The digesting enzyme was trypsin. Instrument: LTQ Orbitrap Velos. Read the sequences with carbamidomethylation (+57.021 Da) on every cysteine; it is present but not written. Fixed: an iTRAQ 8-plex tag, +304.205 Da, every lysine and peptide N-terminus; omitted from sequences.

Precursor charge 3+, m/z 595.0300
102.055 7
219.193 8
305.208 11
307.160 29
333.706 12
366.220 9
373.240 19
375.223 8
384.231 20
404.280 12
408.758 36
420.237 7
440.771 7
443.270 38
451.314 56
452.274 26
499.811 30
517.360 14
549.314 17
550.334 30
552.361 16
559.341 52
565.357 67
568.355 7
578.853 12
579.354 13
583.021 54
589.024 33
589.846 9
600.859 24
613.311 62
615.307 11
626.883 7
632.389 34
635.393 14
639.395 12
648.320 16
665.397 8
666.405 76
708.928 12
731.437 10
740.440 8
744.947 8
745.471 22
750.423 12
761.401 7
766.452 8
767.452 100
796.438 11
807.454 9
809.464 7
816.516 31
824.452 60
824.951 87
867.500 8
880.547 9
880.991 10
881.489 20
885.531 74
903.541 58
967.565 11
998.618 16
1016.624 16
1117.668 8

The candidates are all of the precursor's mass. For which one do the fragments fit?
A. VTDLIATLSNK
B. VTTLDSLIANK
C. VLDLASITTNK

C, i.e. VLDLASITTNK. Matches (b and y ions) = 3 for A, 3 for B and 16 for C.

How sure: very strong, 99%
Annotation: 451.314 -> y1, 565.357 -> y2, 666.405 -> y3, 333.706 -> y3++, 767.452 -> y4, 384.231 -> y4++, 440.771 -> y5++, 967.565 -> y6, 404.280 -> b1, 517.360 -> b2, 632.389 -> b3, 745.471 -> b4, 816.516 -> b5, 903.541 -> b6, 1016.624 -> b7, 1117.668 -> b8, 750.423 -> y4-NH3, 375.223 -> y4-H2O++, 885.531 -> b6-H2O, 998.618 -> b7-H2O, 589.024 -> parent-H2O+++